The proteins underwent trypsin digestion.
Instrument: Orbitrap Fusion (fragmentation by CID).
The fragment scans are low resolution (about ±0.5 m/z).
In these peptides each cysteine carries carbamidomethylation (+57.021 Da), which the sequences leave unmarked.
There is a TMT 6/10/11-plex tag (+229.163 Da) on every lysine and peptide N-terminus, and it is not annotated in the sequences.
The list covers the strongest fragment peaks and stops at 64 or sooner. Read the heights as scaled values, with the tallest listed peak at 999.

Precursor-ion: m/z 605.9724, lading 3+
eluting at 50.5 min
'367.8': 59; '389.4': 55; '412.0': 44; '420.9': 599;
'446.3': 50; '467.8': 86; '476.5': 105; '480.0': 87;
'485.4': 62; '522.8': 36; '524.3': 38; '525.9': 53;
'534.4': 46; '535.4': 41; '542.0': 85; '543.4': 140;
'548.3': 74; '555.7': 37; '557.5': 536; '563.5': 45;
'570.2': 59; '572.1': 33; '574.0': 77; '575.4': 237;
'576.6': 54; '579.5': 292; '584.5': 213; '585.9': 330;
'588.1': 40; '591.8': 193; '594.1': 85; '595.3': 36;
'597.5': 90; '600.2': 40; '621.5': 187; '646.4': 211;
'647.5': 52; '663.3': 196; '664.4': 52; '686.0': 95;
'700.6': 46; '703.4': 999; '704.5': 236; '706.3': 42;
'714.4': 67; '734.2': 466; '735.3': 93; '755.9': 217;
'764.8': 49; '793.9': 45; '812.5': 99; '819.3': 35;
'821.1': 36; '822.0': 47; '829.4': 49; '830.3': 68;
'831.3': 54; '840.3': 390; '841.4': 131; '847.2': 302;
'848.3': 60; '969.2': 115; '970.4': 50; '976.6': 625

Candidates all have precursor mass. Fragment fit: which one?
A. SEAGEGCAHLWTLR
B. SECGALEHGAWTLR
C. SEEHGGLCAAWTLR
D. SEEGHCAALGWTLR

B, namely SECGALEHGAWTLR. In terms of matched b and y ions, the counts are 11 for A, 21 for B, 11 for C and 9 for D.

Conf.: confident, 99%
Peak identities:
m/z 389.4: y3
m/z 575.4: y4
m/z 646.4: y5
m/z 703.4: y6
m/z 840.3: y7
m/z 420.9: y7²⁺
m/z 485.4: y8²⁺
m/z 542.0: y9²⁺
m/z 686.0: y12²⁺
m/z 446.3: b2
m/z 663.3: b4
m/z 734.2: b5
m/z 847.2: b6
m/z 976.6: b7
m/z 557.5: b8²⁺
m/z 585.9: b9²⁺
m/z 621.5: b10²⁺
m/z 714.4: b11²⁺
m/z 829.4: b6-H2O
m/z 755.9: b12-H2O²⁺
m/z 812.5: b13-H2O²⁺
m/z 647.5: y5 iso1
m/z 664.4: b4 iso1
m/z 704.5: y6 iso1
m/z 735.3: b5 iso1
m/z 841.4: y7 iso1
m/z 848.3: b6 iso1